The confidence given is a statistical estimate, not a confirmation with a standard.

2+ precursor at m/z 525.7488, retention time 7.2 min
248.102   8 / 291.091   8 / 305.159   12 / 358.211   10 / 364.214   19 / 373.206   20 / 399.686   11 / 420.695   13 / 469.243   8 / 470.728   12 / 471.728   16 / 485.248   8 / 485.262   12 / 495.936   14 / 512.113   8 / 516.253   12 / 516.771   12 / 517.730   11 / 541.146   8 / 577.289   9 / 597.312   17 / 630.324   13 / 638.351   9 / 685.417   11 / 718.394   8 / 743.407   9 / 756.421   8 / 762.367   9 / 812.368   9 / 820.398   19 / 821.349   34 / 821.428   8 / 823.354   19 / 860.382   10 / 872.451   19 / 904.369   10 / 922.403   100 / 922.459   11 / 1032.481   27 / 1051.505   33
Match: KTEDRIEC(cam)
Estimated confidence: almost certain
PTMs: carbamidomethylation on C8
Elemental formula: C41H71N13O17S
Calculated monoisotopic mass: 1049.4812 Da
Mass error: +1.8 ppm
Intensity explained: 28%
Source protein: SWI/SNF complex subunit SWI3B (SWI3B, Q84JG2)
Location: 462-469
Precursor neutral mass: 1049.483 Da
Order not fixed by the main ion series: E3-R5
Interpreted peaks:
- y6, 821.349
- y7, 922.403
- b5, 630.324
- b6, 743.407
- b7, 872.451

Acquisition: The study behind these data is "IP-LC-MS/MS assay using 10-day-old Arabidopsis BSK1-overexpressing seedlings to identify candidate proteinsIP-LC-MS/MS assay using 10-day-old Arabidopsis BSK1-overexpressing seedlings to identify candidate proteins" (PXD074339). Sample source (organism): Arabidopsis thaliana. Sample details: material: seedlings; time: 10 days; extract: anti-GFP immunoprecipitation. Protease for the digest: trypsin. The peptide ions were fragmented by CID; the mass spectrometer was timsTOF Pro.